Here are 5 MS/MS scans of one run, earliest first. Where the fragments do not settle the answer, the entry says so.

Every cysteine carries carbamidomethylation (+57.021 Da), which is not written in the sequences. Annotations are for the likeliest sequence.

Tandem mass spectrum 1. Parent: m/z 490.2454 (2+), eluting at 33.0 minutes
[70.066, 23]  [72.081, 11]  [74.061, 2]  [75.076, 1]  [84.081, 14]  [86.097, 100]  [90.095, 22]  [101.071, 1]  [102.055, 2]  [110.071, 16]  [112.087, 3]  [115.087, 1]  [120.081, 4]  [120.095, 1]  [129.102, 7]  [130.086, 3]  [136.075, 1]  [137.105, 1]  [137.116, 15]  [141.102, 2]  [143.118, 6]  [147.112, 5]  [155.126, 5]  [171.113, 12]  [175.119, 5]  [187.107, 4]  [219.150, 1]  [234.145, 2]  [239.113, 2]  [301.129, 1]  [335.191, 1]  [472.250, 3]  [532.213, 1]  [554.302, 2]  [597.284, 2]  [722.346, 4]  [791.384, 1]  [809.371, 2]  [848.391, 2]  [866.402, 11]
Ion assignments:
- y1 +K, 147.112
- y2 +S, 234.145
- y3 +T, 335.191
- y4 +H, 472.250
- y6 +SY, 722.346
- y7 +S, 809.371
- y8 +G, 866.402
- b2 +LG, 171.113
- y1-H2O, 129.102
- y1-NH3, 130.086
- y8-H2O, 848.391
- a2, 143.118
- internal HT, 239.113
- internal YH, 301.129
- T immonium, 74.061
- K-NH3 immonium, 84.081
- L/I immonium, 86.097
- H immonium, 110.071
- Y immonium, 136.075
Possible peptides:
1. LGSSYHTSK [99%]
Modifications: none
Chemical formula: C42H66N12O15

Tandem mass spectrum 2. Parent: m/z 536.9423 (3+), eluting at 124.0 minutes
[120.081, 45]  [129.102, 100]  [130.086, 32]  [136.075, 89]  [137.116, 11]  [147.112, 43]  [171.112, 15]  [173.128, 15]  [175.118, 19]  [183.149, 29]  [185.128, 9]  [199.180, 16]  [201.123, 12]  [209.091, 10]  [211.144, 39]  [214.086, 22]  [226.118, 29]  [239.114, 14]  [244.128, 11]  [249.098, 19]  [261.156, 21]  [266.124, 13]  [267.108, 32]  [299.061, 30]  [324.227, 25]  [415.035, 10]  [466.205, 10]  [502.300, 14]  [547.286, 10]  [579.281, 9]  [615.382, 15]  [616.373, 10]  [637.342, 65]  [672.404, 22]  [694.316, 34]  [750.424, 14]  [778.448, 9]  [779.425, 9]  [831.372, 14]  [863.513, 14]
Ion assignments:
- y1 +K, 147.112
- y2 +N, 261.156
- y5 +GLA, 502.300
- y6 +L, 615.382
- y7 +Y, 778.448
- b2 +HQ, 266.124
- b4 +AQ[Deamidated], 466.205
- b5 +I, 579.281
- b6 +D, 694.316
- b7 +H, 831.372
- y1-H2O, 129.102
- y1-NH3, 130.086
- y2-NH3, 244.128
- b2-NH3, 249.098
- Y immonium, 136.075
Possible peptides:
1. HQAQ[Deamidated]IDHYLGLANK [85%]
2. HQ[Deamidated]AQIDHYLGLANK [10%]
Modifications: deamidation on Q4
Chemical formula: C71H109N21O22

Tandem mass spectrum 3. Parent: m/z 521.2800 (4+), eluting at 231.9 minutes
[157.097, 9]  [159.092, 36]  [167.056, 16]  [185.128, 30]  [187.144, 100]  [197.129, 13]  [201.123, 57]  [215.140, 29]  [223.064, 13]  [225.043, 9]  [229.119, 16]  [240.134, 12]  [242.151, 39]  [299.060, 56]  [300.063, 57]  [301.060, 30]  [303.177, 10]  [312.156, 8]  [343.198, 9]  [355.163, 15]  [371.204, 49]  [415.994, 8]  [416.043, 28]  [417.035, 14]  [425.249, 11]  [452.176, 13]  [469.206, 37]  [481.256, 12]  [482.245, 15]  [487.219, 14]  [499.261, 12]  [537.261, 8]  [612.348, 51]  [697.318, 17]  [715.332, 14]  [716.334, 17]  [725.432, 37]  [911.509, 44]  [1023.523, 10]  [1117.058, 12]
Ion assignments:
- y3 +HSK, 371.204
- y4 +Q, 499.261
- y5 +I, 612.348
- y6 +L, 725.432
- y7 +W, 911.509
- b4, 487.219
- b6 +ID, 715.332
- y4-H2O, 481.256
- b2-H2O, 240.134
- b3-H2O, 355.163
- b4-H2O, 469.206
- b6-H2O, 697.318
- internal TLQ, 343.198
- W immonium, 159.092
- b6 isotope, 716.334
Possible peptides:
1. EKDNIDITLQWLIQHSK via the M+1 peak [85%]
Modifications: none
Chemical formula: C93H149N25O29

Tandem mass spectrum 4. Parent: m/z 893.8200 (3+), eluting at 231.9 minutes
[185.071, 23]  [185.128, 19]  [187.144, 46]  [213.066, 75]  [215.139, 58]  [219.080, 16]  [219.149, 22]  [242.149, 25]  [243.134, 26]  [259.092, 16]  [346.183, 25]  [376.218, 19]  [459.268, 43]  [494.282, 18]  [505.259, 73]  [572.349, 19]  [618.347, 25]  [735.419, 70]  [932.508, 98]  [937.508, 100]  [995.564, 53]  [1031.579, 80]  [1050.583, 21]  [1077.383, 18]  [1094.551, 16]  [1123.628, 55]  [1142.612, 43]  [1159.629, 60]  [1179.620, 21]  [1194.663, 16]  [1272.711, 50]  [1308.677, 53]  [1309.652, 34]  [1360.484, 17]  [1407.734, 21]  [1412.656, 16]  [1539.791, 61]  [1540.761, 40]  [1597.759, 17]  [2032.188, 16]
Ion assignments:
- y3 +TQK, 376.218
- y4 +Q[Deamidated], 505.259
- y5 +I, 618.347
- y8 +NSL, 932.508
- y9 +V, 1031.579
- y10 +Q, 1159.629
- y11 +L, 1272.711
- b2 +LT, 215.139
- b9, 937.508
- b10 +L, 1050.583
- b11 +E, 1179.620
- b12 +E, 1308.677
- b13 +V, 1407.734
- y10-NH3, 1142.612
- a2, 187.144
- internal LQ, 242.149
- internal EL, 243.134
- internal EE, 259.092
Possible peptides:
1. LTPRPTAAELEEVLQVNSLIQ[Deamidated]TQK [95%]
Modifications: deamidation on Q21
Chemical formula: C117H199N31O40

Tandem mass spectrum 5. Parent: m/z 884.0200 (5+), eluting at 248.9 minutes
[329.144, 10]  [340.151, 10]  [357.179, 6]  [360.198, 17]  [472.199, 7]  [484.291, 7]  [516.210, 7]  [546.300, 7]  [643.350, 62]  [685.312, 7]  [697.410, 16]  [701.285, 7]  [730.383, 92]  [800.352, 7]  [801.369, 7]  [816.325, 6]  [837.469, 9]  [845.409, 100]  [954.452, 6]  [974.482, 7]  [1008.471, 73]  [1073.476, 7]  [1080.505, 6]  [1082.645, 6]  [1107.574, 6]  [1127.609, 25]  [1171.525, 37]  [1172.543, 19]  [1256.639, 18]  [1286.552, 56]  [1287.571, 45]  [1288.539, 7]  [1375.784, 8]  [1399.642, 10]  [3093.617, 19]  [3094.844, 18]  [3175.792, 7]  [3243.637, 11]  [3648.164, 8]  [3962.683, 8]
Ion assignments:
- y3 +NAR, 360.198
- y5 +SV, 546.300
- y6 +P, 643.350
- y7 +S, 730.383
- y8 +D, 845.409
- y9 +Y, 1008.471
- y10 +Y, 1171.525
- y11 +D, 1286.552
- y12 +L, 1399.642
- b6, 701.285
- y7-NH3++, 357.179
- internal AQE, 329.144
- internal NELD, 472.199
Possible peptides:
1. HEAFESDLAAHQDRVEQIAAIAQELNELDYYDSPSVNAR via the M+1 peak [40%]
2. HEAFESDLAAHQDRVEQIAAIAQELN[Deamidated]ELDYYDSPSVNAR [15%]
3. HEAFESDLAAHQDRVEQ[Deamidated]IAAIAQELNELDYYDSPSVNAR [10%]
4. HEAFESDLAAHQDRVEQIAAIAQ[Deamidated]ELNELDYYDSPSVNAR [10%]

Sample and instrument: Biological source: Homo sapiens. The sample was digested using trypsin. The fragments were produced by HCD.